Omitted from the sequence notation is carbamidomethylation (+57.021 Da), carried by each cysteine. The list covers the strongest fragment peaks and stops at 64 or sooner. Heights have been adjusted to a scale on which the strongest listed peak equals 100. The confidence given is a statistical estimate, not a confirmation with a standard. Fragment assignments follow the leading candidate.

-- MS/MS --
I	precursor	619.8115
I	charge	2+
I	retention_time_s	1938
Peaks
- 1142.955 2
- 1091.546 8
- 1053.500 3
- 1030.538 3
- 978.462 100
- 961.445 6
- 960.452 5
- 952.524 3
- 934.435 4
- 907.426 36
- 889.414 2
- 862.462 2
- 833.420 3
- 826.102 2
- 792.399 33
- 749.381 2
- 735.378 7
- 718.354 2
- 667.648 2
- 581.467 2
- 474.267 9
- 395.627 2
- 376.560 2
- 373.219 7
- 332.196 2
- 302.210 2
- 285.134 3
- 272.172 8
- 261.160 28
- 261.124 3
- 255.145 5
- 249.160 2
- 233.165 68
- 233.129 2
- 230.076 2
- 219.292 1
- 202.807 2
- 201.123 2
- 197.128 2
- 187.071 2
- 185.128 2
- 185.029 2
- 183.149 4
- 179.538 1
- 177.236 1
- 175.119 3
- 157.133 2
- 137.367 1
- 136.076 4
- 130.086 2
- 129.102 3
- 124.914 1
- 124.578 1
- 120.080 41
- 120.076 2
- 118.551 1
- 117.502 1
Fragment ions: y9 (978.462) | a2 (233.165) | imm. F (120.080) | y8 (907.426) | y7 (792.399) | b2 (261.160) | y4 (474.267) | y2 (272.172) | y10 (1091.546) | y3 (373.219) | y6 (735.378) | y9-NH3 (961.445) | y2-NH3 (255.145) | y9-H2O (960.452) | y1 (175.119) | b3 (332.196) | y6-NH3 (718.354) | int AD (187.071) | int LA-CO (157.133) | y8-H2O (889.414) | int LA (185.128)
Peptide matches:
* FLADGNFTTPR (0.99)
Mods: none
Elemental formula: C56H83N15O17
Calculated monoisotopic mass: 1237.6091 Da
Mass error: -0.6 ppm
Intensity explained: 83%
Bond coverage: 9 of 10
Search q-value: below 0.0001
Protein match: OmpA/MotB domain protein (Fjoh_3476, A5FE71)
Position in protein: 368-378
Order not shown by the fragments: N6-F7

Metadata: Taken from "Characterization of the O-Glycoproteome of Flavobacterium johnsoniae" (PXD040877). The sample was taken from Flavobacterium johnsoniae UW101. Sample details: strain: UW101; extract: SDS-PAGE gel bands, trypsin digest. For digestion, trypsin was used. The experiment used Orbitrap Fusion Lumos as its mass spectrometer.